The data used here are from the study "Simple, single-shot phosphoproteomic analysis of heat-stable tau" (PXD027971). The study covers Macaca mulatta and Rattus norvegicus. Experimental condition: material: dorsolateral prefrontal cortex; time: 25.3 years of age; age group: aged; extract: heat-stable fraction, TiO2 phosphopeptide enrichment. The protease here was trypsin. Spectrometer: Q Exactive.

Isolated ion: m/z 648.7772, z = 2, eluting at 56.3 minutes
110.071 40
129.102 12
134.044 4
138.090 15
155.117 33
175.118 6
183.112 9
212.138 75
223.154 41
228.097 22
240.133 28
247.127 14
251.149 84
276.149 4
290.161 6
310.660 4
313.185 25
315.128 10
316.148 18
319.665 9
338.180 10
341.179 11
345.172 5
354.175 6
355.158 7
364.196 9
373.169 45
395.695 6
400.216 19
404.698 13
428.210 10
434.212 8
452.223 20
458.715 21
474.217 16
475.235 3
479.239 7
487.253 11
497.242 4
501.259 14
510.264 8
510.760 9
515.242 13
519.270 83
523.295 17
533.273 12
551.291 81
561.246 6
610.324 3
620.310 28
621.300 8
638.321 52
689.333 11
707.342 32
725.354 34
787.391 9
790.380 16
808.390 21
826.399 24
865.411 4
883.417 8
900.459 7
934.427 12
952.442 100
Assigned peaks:
* 134.044 = y1 +D
* 247.127 = y2 +I
* 251.149 = b2 +HL
* 338.180 = b3 +S
* 452.223 = b4 +N
* 551.291 = b5 +V
* 638.321 = b6 +S
* 319.665 = b6++
* 725.354 = b7 +S
* 826.399 = b8 +T
* 883.417 = b9 +G
* 316.148 = y3-H3PO4
* 373.169 = y4-H3PO4
* 474.217 = y5-H3PO4
* 561.246 = y6-H3PO4
* 434.212 = b4-H2O
* 620.310 = b6-H2O
* 621.300 = b6-NH3
* 310.660 = b6-H2O++
* 707.342 = b7-H2O
* 354.175 = b7-H2O++
* 808.390 = b8-H2O
* 404.698 = b8-H2O++
* 865.411 = b9-H2O
* 952.442 = b10-H3PO4
* 223.154 = a2
* 523.295 = a5
* 610.324 = a6
* 110.071 = immonium H
Hits: {"HLSNVSSTGS[Phospho]ID": "confident"}
PTMs: phosphorylation on S10 | Elemental formula: C49H82N15O24P | Calculated mass: 1295.5395 Da | Error: +0.3 ppm | Explained intensity: 58% | Cleavages seen: 10 of 11 | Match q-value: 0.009 | Precursor neutral mass: 1295.540 Da